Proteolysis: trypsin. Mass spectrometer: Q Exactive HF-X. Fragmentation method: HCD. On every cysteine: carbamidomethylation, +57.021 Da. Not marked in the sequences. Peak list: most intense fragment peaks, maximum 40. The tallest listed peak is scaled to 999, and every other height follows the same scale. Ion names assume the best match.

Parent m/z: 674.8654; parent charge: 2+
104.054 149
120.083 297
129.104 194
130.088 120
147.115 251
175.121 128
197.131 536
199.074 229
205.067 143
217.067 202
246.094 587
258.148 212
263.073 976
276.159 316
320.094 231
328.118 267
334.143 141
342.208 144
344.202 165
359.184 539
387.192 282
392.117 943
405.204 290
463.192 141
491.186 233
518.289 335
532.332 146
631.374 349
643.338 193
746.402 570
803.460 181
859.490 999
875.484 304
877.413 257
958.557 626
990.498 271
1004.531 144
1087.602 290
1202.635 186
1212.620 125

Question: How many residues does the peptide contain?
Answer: Number of residues: 12.

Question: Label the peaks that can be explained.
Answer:
104.054	immonium M
129.104	y1-18
130.088	y1-17
147.115	y1
205.067	b2
258.148	y2-18
276.159	y2
320.094	b3
518.289	y4
803.460	y7

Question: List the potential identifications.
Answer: M[+15.9949]GDLLTLAELEK [90%]; M[+15.9949]GDLLTLALEEK [5%]

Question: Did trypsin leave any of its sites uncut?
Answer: Count: 0.

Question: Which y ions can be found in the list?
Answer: y1, y2, y4 and y7.